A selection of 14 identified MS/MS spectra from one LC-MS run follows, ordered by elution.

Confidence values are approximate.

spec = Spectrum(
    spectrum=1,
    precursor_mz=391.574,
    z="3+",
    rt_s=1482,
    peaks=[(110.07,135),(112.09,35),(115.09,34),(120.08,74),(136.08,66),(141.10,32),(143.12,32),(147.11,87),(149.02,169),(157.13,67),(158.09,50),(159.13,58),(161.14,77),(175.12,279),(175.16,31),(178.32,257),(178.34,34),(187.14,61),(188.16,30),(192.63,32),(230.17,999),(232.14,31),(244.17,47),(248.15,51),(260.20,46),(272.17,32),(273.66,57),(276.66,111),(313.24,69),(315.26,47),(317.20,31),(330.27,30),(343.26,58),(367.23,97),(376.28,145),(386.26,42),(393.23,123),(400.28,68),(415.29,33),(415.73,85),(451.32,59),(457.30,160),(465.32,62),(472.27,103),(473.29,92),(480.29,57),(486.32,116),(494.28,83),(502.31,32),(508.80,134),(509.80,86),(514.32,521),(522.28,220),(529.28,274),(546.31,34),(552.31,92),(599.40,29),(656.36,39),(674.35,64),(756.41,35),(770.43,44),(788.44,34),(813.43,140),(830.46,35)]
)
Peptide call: (tmt)-LGGGLGGTRR
Probability: 0.99
Also possible: none
Cleavages seen: 6 of 9
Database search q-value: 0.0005
Measured neutral mass: 1171.700 Da
Fragment matches:
112.09: R-NH3 immonium
158.09: y1-NH3
175.12: y1
230.17: tag ion
273.66: y5++
315.26: a1
343.26: b1
400.28: b2
415.73: y9++
457.30: b3
486.32: a4
514.32: b4
529.28: y5-NH3
546.31: y5
756.41: y8-NH3
813.43: y9-NH3
830.46: y9

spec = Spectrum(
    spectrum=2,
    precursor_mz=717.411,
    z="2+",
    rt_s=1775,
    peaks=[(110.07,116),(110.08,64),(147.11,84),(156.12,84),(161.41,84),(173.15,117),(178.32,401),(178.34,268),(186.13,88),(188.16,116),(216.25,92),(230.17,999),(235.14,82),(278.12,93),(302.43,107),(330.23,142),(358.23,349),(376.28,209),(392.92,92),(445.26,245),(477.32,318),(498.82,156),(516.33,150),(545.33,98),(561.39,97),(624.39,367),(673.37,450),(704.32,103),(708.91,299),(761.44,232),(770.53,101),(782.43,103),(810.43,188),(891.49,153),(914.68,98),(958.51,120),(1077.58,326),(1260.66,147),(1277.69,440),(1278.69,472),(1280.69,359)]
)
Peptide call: (tmt)-QSVEHFTK(tmt)
Probability: 0.99
Also possible: none
Cleavages seen: 6 of 7
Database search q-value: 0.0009
Measured neutral mass: 1432.807 Da
Fragment matches:
110.07: H immonium
230.17: tag ion
330.23: a1
358.23: b1
376.28: y1
445.26: b2
477.32: y2
516.33: a3
624.39: y3
673.37: b4
708.91: p-NH3++
761.44: y4
782.43: a5
810.43: b5

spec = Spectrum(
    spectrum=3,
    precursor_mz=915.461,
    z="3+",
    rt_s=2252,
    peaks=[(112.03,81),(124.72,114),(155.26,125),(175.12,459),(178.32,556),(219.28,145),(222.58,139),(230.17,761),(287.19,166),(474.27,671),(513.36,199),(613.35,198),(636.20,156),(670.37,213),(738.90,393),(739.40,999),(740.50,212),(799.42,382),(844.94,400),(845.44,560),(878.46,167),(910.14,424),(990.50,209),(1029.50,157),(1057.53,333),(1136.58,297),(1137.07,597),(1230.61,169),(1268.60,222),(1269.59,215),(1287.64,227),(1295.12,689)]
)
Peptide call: (tmt)-GPSAAGEQEPDK(tmt)ESGASVDEVAR
Probability: 0.90
Also possible: none
Cleavages seen: 9 of 22
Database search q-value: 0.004
Measured neutral mass: 2743.361 Da
Fragment matches:
175.12: y1
230.17: tag ion
287.19: b1
474.27: y4
613.35: b5
670.37: b6
738.90: y12++
799.42: b7
844.94: y14++
845.44: y14++ isotope
990.50: y10
1029.50: y17-NH3++
1057.53: y18-H2O++
1268.60: b11

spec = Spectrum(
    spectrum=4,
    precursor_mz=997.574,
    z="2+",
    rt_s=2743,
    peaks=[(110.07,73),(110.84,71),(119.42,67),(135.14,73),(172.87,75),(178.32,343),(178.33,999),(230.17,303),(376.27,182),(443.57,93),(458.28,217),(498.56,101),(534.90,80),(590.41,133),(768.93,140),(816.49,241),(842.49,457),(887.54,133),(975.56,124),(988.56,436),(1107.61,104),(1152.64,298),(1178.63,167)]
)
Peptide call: (tmt)-IDRLDGAHAPELTK(tmt)
Probability: 0.90
Also possible: none
Cleavages seen: 6 of 13
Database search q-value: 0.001
Measured neutral mass: 1993.133 Da
Fragment matches:
110.07: H immonium
230.17: tag ion
376.27: y1
458.28: b2
590.41: y3
768.93: y12++
816.49: y5
842.49: b5
887.54: y6
988.56: p-H2O++
1107.61: b8
1152.64: y9
1178.63: b9

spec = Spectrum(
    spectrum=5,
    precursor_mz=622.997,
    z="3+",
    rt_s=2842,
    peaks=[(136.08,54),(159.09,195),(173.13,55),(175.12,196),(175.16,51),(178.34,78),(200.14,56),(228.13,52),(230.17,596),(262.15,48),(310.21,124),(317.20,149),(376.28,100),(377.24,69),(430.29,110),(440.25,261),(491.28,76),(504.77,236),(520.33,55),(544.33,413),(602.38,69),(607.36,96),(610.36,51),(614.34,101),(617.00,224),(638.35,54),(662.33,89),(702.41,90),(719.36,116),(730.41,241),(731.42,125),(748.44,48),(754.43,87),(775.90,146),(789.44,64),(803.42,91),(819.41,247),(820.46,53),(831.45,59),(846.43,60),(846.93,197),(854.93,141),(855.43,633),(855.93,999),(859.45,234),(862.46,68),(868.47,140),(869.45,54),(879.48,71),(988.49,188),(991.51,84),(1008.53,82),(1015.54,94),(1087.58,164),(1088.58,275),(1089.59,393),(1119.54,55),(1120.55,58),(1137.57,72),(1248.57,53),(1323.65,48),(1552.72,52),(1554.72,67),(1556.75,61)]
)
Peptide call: (tmt)-SLNWEEMEK(tmt)SR
Probability: 0.99
Also possible: none
Cleavages seen: 10 of 10
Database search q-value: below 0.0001
Measured neutral mass: 1865.969 Da
Fragment matches:
159.09: W immonium
175.12: y1
200.14: internal LN-CO
228.13: internal LN
230.17: tag ion
262.15: y2
310.21: y3++
317.20: b1
430.29: b2
440.25: y5++
504.77: y6++
544.33: b3
602.38: y3-NH3
617.00: p-H2O+++
662.33: y8++
702.41: a4
719.36: y9++
730.41: b4
731.42: y4-NH3
748.44: y4
775.90: y10++
803.42: b9++
831.45: a5
846.93: b10++
859.45: b5
862.46: y5-NH3
879.48: y5
988.49: b6
991.51: y6-NH3
1008.53: y6
1119.54: b7
1120.55: y7-NH3
1137.57: y7
1248.57: b8
1323.65: y8
Likely interfering peptide: (tmt)-FNFSGSK(tmt) [z=2] - y1 376.28, b2 491.28, y3 520.33, y4 607.36, b3 638.35, y5 754.43, y6 868.47

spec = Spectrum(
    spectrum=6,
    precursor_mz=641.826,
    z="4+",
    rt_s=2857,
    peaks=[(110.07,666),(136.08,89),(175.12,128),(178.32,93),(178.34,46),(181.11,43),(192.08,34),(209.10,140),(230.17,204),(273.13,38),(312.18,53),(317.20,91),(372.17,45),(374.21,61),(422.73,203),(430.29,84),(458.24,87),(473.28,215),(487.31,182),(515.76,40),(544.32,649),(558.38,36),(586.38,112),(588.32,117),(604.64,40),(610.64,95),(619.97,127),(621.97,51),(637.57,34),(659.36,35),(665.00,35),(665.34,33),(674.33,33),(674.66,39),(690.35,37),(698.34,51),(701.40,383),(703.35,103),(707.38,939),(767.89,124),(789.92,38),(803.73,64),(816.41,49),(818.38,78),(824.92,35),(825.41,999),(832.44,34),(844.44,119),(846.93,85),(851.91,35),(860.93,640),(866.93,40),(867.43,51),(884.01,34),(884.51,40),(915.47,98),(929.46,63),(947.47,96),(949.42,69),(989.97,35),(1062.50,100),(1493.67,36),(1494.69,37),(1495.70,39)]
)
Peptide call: (tmt)-SLGVDMDDK(tmt)DDAHYAVQAR
Probability: 0.99
Also possible: none
Cleavages seen: 16 of 18
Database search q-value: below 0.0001
Measured neutral mass: 2563.275 Da
Fragment matches:
110.07: H immonium
136.08: Y immonium
175.12: y1
181.11: internal AH-CO
209.10: internal AH
230.17: tag ion
317.20: b1
372.17: internal AHY
374.21: y3
422.73: y7++
430.29: b2
458.24: y8++
473.28: y4
487.31: b3
515.76: y9++
544.32: y5
558.38: a4
586.38: b4
588.32: internal DDK(tmt)
619.97: b13+++
621.97: y14+++
637.57: p-NH3++++
659.36: internal K(tmt)DDA
674.33: b14+++
690.35: y6-NH3
701.40: b5
703.35: internal DDK(tmt)D
707.38: y6
767.89: b10++
816.41: b11-H2O++
825.41: b11++
832.44: b6
844.44: y7
860.93: b12++
866.93: y13++
867.43: y13++ isotope
929.46: b13++
947.47: b7
989.97: y15++
1062.50: b8

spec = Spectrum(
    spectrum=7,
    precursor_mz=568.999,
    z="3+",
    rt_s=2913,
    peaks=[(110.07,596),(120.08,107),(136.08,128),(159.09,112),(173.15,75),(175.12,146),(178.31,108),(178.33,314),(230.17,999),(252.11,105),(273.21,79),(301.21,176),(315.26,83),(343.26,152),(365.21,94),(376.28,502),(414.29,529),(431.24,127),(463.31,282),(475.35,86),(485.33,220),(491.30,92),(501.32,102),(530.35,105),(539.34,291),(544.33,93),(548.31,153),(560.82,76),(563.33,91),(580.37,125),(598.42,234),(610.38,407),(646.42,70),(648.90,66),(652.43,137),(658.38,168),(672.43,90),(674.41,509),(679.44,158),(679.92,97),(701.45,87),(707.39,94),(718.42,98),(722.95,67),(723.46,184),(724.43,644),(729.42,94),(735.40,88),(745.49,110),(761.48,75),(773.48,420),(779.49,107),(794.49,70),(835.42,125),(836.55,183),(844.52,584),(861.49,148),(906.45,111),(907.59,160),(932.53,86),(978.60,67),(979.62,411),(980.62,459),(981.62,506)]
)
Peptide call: (tmt)-IAPYVAHNFSK(tmt)
Probability: 0.99
Also possible: none
Cleavages seen: 9 of 10
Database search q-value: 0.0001
Measured neutral mass: 1703.975 Da
Fragment matches:
110.07: H immonium
120.08: F immonium
136.08: Y immonium
230.17: tag ion
252.11: internal HN
315.26: a1
343.26: b1
376.28: y1
414.29: b2
431.24: y5++
463.31: y2
491.30: b7++
548.31: b8++
563.33: p-NH3+++
610.38: y3
646.42: a4
674.41: b4
707.39: y4-NH3
724.43: y4
745.49: a5
773.48: b5
844.52: b6
861.49: y5
932.53: y6
Likely interfering peptide: (tmt)-TAAANAAAGAAENAFR [z=3] - b4 544.33, b5 658.38, b6 729.42, y9 906.45

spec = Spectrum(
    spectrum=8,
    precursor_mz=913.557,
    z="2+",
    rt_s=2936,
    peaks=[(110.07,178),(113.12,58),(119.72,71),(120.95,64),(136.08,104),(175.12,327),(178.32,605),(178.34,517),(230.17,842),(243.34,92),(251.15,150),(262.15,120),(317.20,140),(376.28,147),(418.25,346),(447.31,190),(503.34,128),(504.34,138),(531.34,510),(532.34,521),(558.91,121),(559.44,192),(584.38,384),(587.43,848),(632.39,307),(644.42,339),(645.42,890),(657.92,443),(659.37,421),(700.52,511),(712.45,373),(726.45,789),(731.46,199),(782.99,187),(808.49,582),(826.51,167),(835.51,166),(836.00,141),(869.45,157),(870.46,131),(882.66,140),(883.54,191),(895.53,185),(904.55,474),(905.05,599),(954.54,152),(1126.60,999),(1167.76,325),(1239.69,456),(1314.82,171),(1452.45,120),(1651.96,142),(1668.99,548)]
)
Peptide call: (tmt)-K(tmt)LPIQEFHLSR
Probability: 0.99
Also possible: none
Cleavages seen: 7 of 10
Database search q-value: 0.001
Measured neutral mass: 1825.099 Da
Fragment matches:
110.07: H immonium
175.12: y1
230.17: tag ion
251.15: internal HL
262.15: y2
559.44: a1
584.38: b6++
587.43: b1
657.92: b7++
659.37: y5
700.52: b2
726.45: b8++
782.99: b9++
826.51: b10++
904.55: p-H2O++
905.05: p-NH3++
1126.60: y9
1167.76: b6
1239.69: y10
1314.82: b7

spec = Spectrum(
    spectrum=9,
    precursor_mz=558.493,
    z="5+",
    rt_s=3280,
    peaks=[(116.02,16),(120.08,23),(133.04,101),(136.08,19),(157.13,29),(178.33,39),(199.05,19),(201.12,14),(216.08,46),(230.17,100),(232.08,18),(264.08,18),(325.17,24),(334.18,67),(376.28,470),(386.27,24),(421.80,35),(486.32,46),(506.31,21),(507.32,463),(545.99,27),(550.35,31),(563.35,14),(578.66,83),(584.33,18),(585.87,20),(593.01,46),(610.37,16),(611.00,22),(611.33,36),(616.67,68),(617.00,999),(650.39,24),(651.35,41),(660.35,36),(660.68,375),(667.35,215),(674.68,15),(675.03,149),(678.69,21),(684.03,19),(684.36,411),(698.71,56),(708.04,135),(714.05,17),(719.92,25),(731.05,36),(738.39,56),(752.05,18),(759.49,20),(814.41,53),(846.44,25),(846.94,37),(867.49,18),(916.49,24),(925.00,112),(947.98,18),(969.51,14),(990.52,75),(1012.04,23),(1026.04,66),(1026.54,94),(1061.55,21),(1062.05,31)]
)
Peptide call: (tmt)-AK(tmt)LAEQAERYDDMAAC(cam)MK(tmt)
Probability: 0.99
Also possible: none
Cleavages seen: 13 of 17
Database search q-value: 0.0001
Measured neutral mass: 2787.429 Da
Fragment matches:
133.04: C(cam) immonium
136.08: Y immonium
230.17: tag ion
232.08: internal AC(cam)
334.18: y3++
376.28: y1
386.27: b3++
421.80: b4++
486.32: b5++
507.32: y2
550.35: b6++
578.66: b11+++
585.87: b7++
617.00: b12+++
650.39: b8++
660.68: b13+++
667.35: y3
684.36: b14+++
708.04: b15+++
719.92: b9-NH3++
738.39: y4
867.49: b11++
916.49: b12-NH3++
925.00: b12++
990.52: b13++
1026.04: b14++
1026.54: b14++ isotope
1061.55: b15++
1062.05: b15++ isotope

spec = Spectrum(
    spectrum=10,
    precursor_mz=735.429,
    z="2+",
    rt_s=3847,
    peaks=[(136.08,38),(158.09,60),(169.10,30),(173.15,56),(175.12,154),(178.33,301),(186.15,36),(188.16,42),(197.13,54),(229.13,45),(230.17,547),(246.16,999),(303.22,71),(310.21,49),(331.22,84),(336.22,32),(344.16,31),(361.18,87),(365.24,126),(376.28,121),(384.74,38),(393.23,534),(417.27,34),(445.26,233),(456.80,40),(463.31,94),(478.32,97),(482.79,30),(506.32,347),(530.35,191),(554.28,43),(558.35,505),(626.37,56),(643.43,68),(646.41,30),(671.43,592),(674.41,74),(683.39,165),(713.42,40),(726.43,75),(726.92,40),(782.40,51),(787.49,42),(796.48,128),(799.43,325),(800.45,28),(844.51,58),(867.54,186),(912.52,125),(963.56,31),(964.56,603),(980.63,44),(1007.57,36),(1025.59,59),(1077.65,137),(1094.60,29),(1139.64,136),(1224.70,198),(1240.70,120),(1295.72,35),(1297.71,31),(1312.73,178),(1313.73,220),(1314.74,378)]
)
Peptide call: (tmt)-TNIIPVIEDAR
Probability: 0.90
Also possible: (tmt)-TNIIPVLEDAR, probability 0.05
The I/L forms fit the peaks equally well.
Cleavages seen: 9 of 10
Measured neutral mass: 1468.843 Da
Fragment matches, assuming the first:
158.09: y1-NH3
175.12: y1
197.13: internal PV
229.13: y2-NH3
230.17: tag ion
246.16: y2
303.22: a1
310.21: internal IPV
331.22: b1
344.16: y3-NH3
361.18: y3
417.27: a2
445.26: b2
530.35: a3
554.28: internal PVIED
558.35: b3
643.43: a4
671.43: b4
726.43: p-H2O++
726.92: p-NH3++
782.40: y7-NH3
799.43: y7
867.54: b6
912.52: y8
980.63: b7
1007.57: y9-H2O
1025.59: y9
1139.64: y10
1224.70: b9
Likely interfering peptide: (tmt)-YLPALGYSK(tmt) [z=2] - y1 376.28, y2 463.31, b2 506.32, y3 626.37, b4 674.41, y4 683.39, b5 787.49, y5 796.48, y7 964.56, y8 1077.65

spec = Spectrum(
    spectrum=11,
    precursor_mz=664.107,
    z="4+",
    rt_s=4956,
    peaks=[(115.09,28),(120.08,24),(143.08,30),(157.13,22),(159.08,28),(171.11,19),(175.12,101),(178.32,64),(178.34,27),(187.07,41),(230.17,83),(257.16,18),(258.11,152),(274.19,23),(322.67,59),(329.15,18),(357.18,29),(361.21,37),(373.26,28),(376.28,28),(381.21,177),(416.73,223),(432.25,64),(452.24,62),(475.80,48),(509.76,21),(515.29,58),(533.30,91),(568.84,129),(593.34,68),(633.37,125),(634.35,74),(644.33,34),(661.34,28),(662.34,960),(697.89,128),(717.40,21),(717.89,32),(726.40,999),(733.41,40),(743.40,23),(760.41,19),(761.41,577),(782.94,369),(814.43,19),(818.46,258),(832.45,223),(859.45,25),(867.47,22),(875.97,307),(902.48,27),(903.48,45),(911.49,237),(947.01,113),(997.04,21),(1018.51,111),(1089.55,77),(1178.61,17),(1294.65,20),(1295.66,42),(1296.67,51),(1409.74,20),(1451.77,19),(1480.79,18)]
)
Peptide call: (tmt)-MATEVAADALGEEWK(tmt)GYVVR
Probability: 0.99
Also possible: none
Cleavages seen: 18 of 19
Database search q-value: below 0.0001
Measured neutral mass: 2652.399 Da
Fragment matches:
115.09: internal AA-CO
143.08: internal AA
159.08: internal AD-CO
171.11: internal VA
175.12: y1
187.07: internal AD
230.17: tag ion
257.16: y2-NH3
258.11: internal AAD
274.19: y2
329.15: internal AADA
357.18: internal VAAD
361.21: b1
373.26: y3
432.25: b2
475.80: y6++
515.29: b3-H2O
533.30: b3
568.84: y7++
593.34: y5
633.37: y8++
634.35: a4
644.33: b4-H2O
662.34: b4
697.89: y9++
717.40: y10-H2O++
726.40: y10++
733.41: a5
743.40: b5-H2O
761.41: b5
782.94: y11++
814.43: b6-H2O
818.46: y12++
832.45: b6
875.97: y13++
902.48: y14-H2O++
903.48: b7
911.49: y14++
947.01: y15++
1018.51: b8
1089.55: b9

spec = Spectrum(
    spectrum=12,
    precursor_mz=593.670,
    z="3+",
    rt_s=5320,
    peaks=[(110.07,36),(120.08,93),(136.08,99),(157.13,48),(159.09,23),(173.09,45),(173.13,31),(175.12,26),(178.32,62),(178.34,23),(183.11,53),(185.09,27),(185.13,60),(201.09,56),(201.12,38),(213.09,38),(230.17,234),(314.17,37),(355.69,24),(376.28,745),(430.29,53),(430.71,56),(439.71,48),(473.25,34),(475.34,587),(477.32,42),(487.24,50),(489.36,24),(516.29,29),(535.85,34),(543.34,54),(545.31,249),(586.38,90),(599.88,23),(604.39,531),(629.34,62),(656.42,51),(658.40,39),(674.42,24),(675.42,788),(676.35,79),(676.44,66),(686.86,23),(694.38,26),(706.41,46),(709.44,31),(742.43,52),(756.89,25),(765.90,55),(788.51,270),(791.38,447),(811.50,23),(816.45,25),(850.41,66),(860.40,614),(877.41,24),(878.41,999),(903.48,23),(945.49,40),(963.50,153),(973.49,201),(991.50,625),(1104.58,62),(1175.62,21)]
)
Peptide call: (tmt)-SLDMDSIIAEVK(tmt)
Probability: 0.99
Also possible: none
Cleavages seen: 10 of 11
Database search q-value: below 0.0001
Measured neutral mass: 1777.988 Da
Fragment matches:
157.13: internal IA-CO
173.09: internal AE-CO
173.13: internal SI-CO
183.11: internal SI-H2O
185.13: internal IA
201.09: internal AE
201.12: internal SI
230.17: tag ion
314.17: internal IAE
376.28: y1
430.29: b2
475.34: y2
545.31: b3
586.38: y3-H2O
604.39: y3
658.40: y4-NH3
675.42: y4
676.35: b4
788.51: y5
791.38: b5
850.41: a6
860.40: b6-H2O
878.41: b6
963.50: a7
973.49: b7-H2O
991.50: b7
1104.58: b8
1175.62: b9

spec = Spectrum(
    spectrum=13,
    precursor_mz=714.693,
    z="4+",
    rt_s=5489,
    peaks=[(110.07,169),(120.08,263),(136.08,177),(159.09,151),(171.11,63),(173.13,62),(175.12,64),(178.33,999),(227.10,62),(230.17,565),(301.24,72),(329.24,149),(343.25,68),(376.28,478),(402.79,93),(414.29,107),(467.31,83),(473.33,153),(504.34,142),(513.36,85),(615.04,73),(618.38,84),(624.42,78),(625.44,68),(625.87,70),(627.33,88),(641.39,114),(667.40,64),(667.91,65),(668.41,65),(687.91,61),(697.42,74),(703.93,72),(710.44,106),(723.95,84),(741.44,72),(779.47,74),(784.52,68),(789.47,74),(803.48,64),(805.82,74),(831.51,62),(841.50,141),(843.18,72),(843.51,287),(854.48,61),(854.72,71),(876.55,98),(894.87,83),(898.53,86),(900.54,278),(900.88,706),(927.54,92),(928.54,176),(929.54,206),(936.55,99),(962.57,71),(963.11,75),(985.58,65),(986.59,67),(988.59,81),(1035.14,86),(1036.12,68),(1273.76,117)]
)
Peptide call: (tmt)-VLAVTAIRENLISALEEAK(tmt)K(tmt)
Probability: 0.90
Also possible: none
Cleavages seen: 7 of 19
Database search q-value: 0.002
Measured neutral mass: 2854.743 Da
Fragment matches:
230.17: tag ion
301.24: a1
329.24: b1
376.28: y1
402.79: y3++
467.31: y4++
513.36: b3
667.40: y8++
667.91: y8++ isotope
668.41: y8++ 2nd isotope
710.44: p-NH3++++
723.95: y9++
843.18: y19+++

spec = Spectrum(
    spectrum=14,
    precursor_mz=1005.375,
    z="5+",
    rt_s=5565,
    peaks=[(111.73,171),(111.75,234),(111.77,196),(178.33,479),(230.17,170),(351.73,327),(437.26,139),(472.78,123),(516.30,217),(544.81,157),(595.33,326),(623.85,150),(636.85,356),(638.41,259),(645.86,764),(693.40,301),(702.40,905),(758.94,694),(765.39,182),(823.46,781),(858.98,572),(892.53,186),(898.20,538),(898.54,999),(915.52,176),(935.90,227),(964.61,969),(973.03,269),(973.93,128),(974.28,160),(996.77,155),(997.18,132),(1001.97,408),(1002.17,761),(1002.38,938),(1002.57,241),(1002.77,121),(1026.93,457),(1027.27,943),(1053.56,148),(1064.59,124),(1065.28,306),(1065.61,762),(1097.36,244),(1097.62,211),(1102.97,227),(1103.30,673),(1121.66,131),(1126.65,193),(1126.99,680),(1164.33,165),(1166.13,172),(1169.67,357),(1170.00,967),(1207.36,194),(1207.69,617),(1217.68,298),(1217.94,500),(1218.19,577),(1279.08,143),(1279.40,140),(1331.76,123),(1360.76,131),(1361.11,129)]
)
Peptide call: (tmt)-K(tmt)DGNASGTTLLEALDC(cam)ILPPTRPTDK(tmt)PLRLPLQDVYK(tmt)
Probability: 0.90
Also possible: none
Cleavages seen: 17 of 36
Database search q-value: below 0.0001
Measured neutral mass: 5021.839 Da
Fragment matches:
230.17: tag ion
351.73: b2++
437.26: b4++
472.78: b5++
516.30: b6++
544.81: b7++
595.33: b8++
636.85: b9-H2O++
638.41: y3
645.86: b9++
693.40: b10-H2O++
702.40: b10++
758.94: b11++
823.46: b12++
858.98: b13++
898.20: y19+++
898.54: y19+++ isotope
915.52: b14++
935.90: y20+++
964.61: y12++
973.03: b15++
1001.97: p-NH3^5
1002.17: p-NH3^5 isotope
1002.38: p-NH3^5 2nd isotope
1002.57: p-NH3^5 3rd isotope
1026.93: y22+++
1027.27: y22+++ isotope
1065.28: y23+++
1065.61: y23+++ isotope
1102.97: y24+++
1103.30: y24+++ isotope
1126.65: y25+++
1126.99: y25+++ isotope
1166.13: b18++
1169.67: y26+++
1170.00: y26+++ isotope
1207.36: y27+++
1207.69: y27+++ isotope

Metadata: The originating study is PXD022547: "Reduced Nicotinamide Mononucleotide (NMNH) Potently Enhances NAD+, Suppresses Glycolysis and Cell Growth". Derived from Homo sapiens. Digestion enzyme: trypsin. Instrument = Orbitrap Fusion Lumos; fragmentation = HCD.